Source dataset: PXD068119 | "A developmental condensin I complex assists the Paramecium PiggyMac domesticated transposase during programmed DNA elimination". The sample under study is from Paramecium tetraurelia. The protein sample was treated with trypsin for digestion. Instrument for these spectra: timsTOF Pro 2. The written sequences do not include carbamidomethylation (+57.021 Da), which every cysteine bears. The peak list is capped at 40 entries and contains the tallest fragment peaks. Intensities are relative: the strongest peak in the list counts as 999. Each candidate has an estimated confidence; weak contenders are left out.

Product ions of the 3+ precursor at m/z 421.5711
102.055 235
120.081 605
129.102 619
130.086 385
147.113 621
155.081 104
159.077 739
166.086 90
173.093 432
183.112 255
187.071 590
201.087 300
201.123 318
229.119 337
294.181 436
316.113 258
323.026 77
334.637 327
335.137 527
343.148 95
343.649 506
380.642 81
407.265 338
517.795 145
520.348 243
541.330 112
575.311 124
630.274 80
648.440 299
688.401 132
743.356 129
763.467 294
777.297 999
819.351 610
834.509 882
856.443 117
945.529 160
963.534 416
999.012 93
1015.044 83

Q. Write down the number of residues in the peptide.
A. Residues: 11.

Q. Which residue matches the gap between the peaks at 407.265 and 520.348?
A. The residue matching the gap of 113.083 is leucine or isoleucine (L/I), residue mass 113.084.

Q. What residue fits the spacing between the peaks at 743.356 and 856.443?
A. The step is 113.087; leucine or isoleucine (L/I) has residue mass 113.084 and matches it.

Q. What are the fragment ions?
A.
m/z 147.113: y1 +K
m/z 294.181: y2 +F
m/z 407.265: y3 +L
m/z 520.348: y4 +I
m/z 648.440: y5 +K
m/z 763.467: y6 +D
m/z 834.509: y7 +A
m/z 517.795: y9^2+ +AE
m/z 575.311: y10^2+ +D
m/z 229.119: b2 +LD
m/z 743.356: b7
m/z 856.443: b8 +I
m/z 129.102: y1-H2O
m/z 130.086: y1-NH3
m/z 945.529: y8-H2O
m/z 201.123: a2
m/z 159.077: int DA-CO
m/z 173.093: int AE-CO
m/z 187.071: int DA
m/z 201.087: int AE
m/z 316.113: int DAE
m/z 102.055: immonium E
m/z 120.081: immonium F

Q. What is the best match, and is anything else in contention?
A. LDAEADKILFK
Estimated probability: 99%
Alternative assignments: none